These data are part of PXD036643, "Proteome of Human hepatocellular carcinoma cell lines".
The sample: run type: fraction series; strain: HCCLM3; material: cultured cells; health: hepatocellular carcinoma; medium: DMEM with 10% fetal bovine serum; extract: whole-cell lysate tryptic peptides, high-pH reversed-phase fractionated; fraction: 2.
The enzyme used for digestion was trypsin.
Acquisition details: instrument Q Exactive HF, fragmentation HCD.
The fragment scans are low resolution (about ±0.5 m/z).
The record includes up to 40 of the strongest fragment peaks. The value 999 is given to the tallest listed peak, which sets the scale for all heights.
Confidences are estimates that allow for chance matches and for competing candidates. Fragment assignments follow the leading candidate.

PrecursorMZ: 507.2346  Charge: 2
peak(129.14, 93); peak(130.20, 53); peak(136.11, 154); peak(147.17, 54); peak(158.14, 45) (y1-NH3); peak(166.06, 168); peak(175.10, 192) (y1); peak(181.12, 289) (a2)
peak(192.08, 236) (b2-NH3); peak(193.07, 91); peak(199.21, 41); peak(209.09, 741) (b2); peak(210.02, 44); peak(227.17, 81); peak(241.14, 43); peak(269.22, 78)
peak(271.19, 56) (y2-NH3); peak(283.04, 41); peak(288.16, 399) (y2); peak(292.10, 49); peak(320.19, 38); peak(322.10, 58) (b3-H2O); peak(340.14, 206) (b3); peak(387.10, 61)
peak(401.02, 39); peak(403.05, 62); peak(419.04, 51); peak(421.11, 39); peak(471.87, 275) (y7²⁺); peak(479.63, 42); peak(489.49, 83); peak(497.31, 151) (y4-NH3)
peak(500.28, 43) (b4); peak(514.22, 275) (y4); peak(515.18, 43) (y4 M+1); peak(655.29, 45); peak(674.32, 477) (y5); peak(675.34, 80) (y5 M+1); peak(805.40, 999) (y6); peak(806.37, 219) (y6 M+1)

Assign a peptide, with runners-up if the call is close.
AHMC(cam)PEIR
Probability correct: 0.99

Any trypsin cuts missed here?
The peptide contains none.

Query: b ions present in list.
b2, b3 and b4.

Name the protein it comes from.
UDP-glucose 6-dehydrogenase (UGDH, O60701), residues 24 to 31.

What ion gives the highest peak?
m/z 805.40 is identified as y6, representing the last 6 residues (MCPEIR), charge 1+.